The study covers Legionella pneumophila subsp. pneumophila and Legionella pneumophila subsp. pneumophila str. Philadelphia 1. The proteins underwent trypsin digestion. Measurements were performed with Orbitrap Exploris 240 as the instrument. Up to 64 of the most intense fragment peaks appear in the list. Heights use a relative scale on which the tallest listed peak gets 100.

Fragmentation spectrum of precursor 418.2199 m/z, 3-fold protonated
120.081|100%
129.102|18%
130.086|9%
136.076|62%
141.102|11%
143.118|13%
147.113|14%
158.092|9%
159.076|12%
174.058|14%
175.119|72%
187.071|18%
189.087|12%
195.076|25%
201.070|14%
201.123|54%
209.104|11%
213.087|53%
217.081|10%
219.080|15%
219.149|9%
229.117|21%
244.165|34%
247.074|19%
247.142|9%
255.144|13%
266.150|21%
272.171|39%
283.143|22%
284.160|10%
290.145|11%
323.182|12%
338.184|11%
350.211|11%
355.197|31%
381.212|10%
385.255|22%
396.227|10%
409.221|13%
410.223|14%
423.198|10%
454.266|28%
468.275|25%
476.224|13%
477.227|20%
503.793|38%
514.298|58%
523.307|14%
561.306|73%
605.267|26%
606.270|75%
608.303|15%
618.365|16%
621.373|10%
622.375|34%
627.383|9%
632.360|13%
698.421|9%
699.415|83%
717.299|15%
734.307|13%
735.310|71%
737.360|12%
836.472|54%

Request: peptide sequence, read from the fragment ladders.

Precursor at m/z 418.2199 and 3+, hence neutral mass 1251.638 Da.

y ladder from the C-terminus, baseline water + proton = 19.018:
y1 175.119: +156.101 = R
y2 272.171: +97.052 = P
y3 385.255: +113.084 = L/I
y4 514.298: +129.043 = E
y5 699.415: +185.117 = K(+57.02)
y6 836.472: +137.057 = H
Final y -> MH+: 416.17 = unidentified residues

Reading, N- to C-terminus: {416.17}HK[Carbamidomethyl]ELPR (unresolved stretches are given as masses). L stands for leucine or isoleucine, which have the same mass.

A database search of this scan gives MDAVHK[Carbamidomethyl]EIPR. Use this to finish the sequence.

Gap 416.17 -> MDAV (416.173)
Total: 1251.639 Da calculated, 1251.638 Da from the precursor.

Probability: 0.90
Peak labels: 158.092 y1-NH3; 175.119 y1; 219.080 a2; 247.074 b2; 255.144 y2-NH3; 272.171 y2; 350.211 y5 2+; 385.255 y3; 410.223 y6-NH3 2+; 423.198 internal DAVH; 468.275 y7 2+; 503.793 y8 2+; 514.298 y4; 561.306 y9 2+; 699.415 y5; 836.472 y6